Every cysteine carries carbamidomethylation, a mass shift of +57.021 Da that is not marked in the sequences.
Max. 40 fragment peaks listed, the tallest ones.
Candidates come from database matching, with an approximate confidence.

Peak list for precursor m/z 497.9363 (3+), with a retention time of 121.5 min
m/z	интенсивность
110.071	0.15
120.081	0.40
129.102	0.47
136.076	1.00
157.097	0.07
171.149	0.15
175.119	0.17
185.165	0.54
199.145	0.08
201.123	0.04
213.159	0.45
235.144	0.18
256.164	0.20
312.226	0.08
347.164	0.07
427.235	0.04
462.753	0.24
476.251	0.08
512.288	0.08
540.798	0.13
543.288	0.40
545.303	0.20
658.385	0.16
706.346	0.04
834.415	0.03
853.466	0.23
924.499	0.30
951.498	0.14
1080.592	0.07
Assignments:
175.119  y1 +R
545.303  y4 +QLE
658.385  y5 +I
543.288  b5
706.346  b6 +Y
834.415  b7 +Q
476.251  internal ALYQ
136.076  imm. Y
Rank 1: RSDALYQIQLER - 45%; RSDALYQLQLER - 45%
The I/L forms fit the peaks equally well.
Observed mass: 1490.787 Da

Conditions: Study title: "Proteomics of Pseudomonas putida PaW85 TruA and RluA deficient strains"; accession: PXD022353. Sample source (organism): Pseudomonas putida KT2440. Sample conditions: strain: PaW85 (KT2440 isogenic); material: whole cells; genotype: truA deletion; medium: M9 glucose + casamino acids; time: mid-log phase. The proteins were cleaved with trypsin. The peptides were measured on LTQ Orbitrap XL.